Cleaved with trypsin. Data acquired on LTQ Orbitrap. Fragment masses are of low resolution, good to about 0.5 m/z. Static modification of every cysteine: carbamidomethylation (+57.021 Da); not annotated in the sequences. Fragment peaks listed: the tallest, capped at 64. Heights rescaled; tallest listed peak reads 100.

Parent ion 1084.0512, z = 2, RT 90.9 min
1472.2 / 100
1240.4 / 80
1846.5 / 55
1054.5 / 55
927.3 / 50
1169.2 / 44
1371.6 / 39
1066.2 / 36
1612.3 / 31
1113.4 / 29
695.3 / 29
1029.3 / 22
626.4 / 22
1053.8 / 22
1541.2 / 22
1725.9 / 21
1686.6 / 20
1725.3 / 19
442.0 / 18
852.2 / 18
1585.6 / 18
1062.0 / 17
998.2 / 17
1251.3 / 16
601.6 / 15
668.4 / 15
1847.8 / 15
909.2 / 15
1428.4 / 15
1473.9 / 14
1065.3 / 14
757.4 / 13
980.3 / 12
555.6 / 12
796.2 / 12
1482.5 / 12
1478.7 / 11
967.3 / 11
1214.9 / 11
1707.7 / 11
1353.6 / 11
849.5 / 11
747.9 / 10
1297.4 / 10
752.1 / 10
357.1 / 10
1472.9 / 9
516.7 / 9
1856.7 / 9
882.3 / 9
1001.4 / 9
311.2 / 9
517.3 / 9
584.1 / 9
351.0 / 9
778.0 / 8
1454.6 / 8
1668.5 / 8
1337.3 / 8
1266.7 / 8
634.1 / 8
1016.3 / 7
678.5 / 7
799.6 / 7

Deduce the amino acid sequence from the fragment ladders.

The precursor, m/z 1084.0512 with charge state 2+, has neutral mass 2166.088 Da.

In the y series, reading runs from the C-terminus and begins at water plus a proton (19.018):
y? 311.2: +292.2 = a gap, perhaps E + Y
y? 442.0: +130.8 = M
y? 626.4: +184.4 = a gap, perhaps A + L/I, or P + S
y? 852.2: +225.8 = a gap, perhaps E + P, or L/I + L/I
y? 967.3: +115.1 = D
y? 1054.5: +87.2 = S
y? 1169.2: +114.7 = D
y? 1240.4: +71.2 = A
y? 1371.6: +131.2 = M
y? 1585.6: +214.0 = a gap, perhaps D + V, or L/I + T
y? 1686.6: +101.0 = T
y? 1846.5: +159.9 = C(+57.02)
Last y ion to MH+: 320.6 = an open gap

b ladder, read from the N-terminal end, beginning with a proton (1.007):
b? 695.3: +694.3 = an open gap
b? 796.2: +100.9 = T
b? 927.3: +131.1 = M
b? 998.2: +70.9 = A
b? 1113.4: +115.2 = D
b? 1428.4: +315.0 = a gap, perhaps E + W
b? 1612.3: +183.9 = a gap, perhaps A + L/I, or P + S
b? 1725.9: +113.6 = L/I
b? 1856.7: +130.8 = M
From the final b ion to the full peptide (MH+, water subtracted): 292.4 = a gap, perhaps E + Y

Joining the ladders at b 695.3 and y 1585.6: 112.8 = L/I
Joining the ladders at b 1428.4 and y 852.2: 112.5 = L/I
Joining the ladders at b 1428.4 and y 626.4: 113.3 = L/I
Joining the ladders at b 1612.3 and y 626.4: 70.6 = A

Combined: <gap 320.6>CTLTMADSDLLALM<gap 292.2>. These steps give only the mass of each gap. Each L may be isoleucine.

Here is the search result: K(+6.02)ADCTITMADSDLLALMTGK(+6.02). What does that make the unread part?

320.6 Da is K(+6.02)AD, whose residues add up to 320.179.
292.2 Da is TGK(+6.02), whose residues add up to 292.184.
Its calculated mass is 2166.077 Da, and the precursor gives 2166.088.

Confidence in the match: near certain, 99%
Explained peaks:
- 311.2: y3+
- 442.0: y4+
- 626.4: y6+
- 695.3: b6+
- 778.0: b7-H2O+
- 796.2: b7+
- 852.2: y8+
- 909.2: b8-H2O+
- 927.3: b8+
- 967.3: y9+
- 980.3: b9-H2O+
- 998.2: b9+
- 1054.5: y10+
- 1113.4: b10+
- 1169.2: y11+
- 1240.4: y12+
- 1297.4: b12-H2O+
- 1371.6: y13+
- 1428.4: b13+
- 1454.6: y14-H2O+
- 1585.6: y15+
- 1612.3: b15+
- 1686.6: y16+
- 1707.7: b16-H2O+
- 1725.9: b16+
- 1846.5: y17+
- 1856.7: b17+